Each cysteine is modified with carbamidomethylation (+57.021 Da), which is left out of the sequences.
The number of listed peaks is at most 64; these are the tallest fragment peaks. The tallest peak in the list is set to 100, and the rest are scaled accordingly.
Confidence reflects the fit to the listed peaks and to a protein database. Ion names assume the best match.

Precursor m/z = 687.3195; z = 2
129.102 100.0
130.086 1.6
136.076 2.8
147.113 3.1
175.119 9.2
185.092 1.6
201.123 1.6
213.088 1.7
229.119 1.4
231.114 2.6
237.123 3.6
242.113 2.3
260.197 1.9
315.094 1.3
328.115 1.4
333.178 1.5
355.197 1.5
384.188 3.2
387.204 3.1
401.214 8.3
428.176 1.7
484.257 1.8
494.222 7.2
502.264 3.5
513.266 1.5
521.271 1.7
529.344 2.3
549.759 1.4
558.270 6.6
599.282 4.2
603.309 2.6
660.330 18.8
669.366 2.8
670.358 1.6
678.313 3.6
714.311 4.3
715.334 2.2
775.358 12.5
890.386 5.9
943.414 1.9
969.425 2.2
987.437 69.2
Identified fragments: 175.12 y1; 185.09 int PD-CO; 213.09 int PD; 231.11 a2; 328.12 int PDD; 384.19 y3-NH3; 387.20 b3; 401.21 y3; 428.18 b8-NH3++; 484.26 b4; 494.22 y9++; 502.26 y4; 549.76 y10-NH3++; 558.27 y10++; 599.28 b5; 603.31 y5; 660.33 y6; 678.31 p-H2O++; 714.31 b6; 775.36 y7; 890.39 y8; 969.43 y9-H2O; 987.44 y9
ID: [-17.0265]-QFKPDDGTTPER
Match confidence: secure
Theoretical neutral mass: 1372.6259 Da; Intensity explained: 56%; Backbone bonds with an ion: 9 of 11; Protein match: Far upstream element-binding protein 1 (FUBP1, Q96AE4); Position in protein: 310-321; Neutral mass: 1372.624 Da

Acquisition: Source species: Homo sapiens. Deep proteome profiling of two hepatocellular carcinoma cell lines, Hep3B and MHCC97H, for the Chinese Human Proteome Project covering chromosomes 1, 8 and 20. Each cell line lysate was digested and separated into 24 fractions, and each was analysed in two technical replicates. Fragmentation type: HCD.